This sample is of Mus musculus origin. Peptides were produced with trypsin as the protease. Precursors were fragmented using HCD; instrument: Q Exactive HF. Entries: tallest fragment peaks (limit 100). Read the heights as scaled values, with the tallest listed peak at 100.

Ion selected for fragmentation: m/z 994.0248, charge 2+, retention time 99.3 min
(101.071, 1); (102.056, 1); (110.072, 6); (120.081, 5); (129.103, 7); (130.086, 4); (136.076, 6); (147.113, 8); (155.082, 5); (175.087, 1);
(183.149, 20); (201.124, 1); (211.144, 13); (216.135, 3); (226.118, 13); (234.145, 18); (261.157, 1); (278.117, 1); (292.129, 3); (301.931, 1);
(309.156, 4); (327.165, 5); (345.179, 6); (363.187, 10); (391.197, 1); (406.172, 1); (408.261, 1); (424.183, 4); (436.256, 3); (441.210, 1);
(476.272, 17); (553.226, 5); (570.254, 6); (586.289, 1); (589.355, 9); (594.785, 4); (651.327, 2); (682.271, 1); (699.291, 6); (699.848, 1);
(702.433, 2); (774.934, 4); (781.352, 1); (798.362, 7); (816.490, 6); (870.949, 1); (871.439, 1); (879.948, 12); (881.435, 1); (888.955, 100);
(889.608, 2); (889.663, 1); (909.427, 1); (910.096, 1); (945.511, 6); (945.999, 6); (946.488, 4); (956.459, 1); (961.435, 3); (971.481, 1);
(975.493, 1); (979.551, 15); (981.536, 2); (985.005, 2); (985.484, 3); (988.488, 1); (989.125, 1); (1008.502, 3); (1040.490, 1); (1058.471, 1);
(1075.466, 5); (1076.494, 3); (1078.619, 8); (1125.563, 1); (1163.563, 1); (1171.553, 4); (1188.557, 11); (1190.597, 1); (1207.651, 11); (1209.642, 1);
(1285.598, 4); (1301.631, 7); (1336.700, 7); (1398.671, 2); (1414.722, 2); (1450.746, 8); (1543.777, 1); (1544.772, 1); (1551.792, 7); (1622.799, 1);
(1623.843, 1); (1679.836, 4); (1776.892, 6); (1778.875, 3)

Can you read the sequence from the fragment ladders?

With a charge of 2+, the precursor at m/z 994.0248 amounts to 1986.035 Da as a neutral molecule.

y ladder, read from the C-terminal end, beginning with water plus a proton (19.018):
y1 147.113: +128.095 = K
y2 234.145: +87.032 = S
y3 363.187: +129.042 = E
y4 476.272: +113.085 = L/I
y5 589.355: +113.083 = L/I
y6 702.433: +113.078 = L/I
y7 816.490: +114.057 = N
y8 979.551: +163.061 = Y
y9 1078.619: +99.068 = V
y10 1207.651: +129.032 = E
y11 1336.700: +129.049 = E
y12 1450.746: +114.046 = N
y13 1551.792: +101.046 = T
y? 1679.836: +128.044 = possibly Q, or A + G (order not shown)
y? 1776.892: +97.056 = P
Interval from the last y ion to the full peptide (MH+): 210.15 = possibly L/I + P (order not shown)

Take a proton (1.007) as the start and read the b series from the N-terminus:
b2 211.144: +210.137 = possibly L/I + P (order not shown)
b? 436.256: +225.112 = possibly P + Q (order not shown)
b? 909.427: +473.171 = an unassigned stretch
b? 1008.502: +99.075 = V
b? 1171.553: +163.051 = Y
b? 1285.598: +114.045 = N
b? 1398.671: +113.073 = L/I

Partial sequence: <210.137>P<128.044>TNEEVYNLLLESK. I and L are not distinguished.

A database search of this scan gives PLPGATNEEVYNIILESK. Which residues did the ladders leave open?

- PL: calculated 210.137, observed 210.137
- GA: calculated 128.059, observed 128.044
Whole peptide: calculated 1986.031 Da, measured 1986.035.

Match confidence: confident, 99%
Annotation:
immonium E	102.06
y1-18	129.10
y1-17	130.09
immonium Y	136.08
y1	147.11
int PG	155.08
a2	183.15
b2	211.14
y2-18	216.14
int PGA	226.12
y2	234.15
int PGAT	327.17
y3-18	345.18
y3	363.19
int YNI	391.20
a5	408.26
b5	436.26
int PGATN	441.21
y4	476.27
int PGATNE	570.25
y5	589.36
y6	702.43
y7	816.49
y16-18^2	879.95
a9	881.44
y16^2	888.96
b9	909.43
y17^2	945.51
y8	979.55
parent-18^2	985.01
b10	1008.50
y9	1078.62
b11	1171.55
y10	1207.65
b12	1285.60
y11	1336.70
b13	1398.67
y12	1450.75
y13	1551.79
y14	1622.80
y15	1679.84
y16	1776.89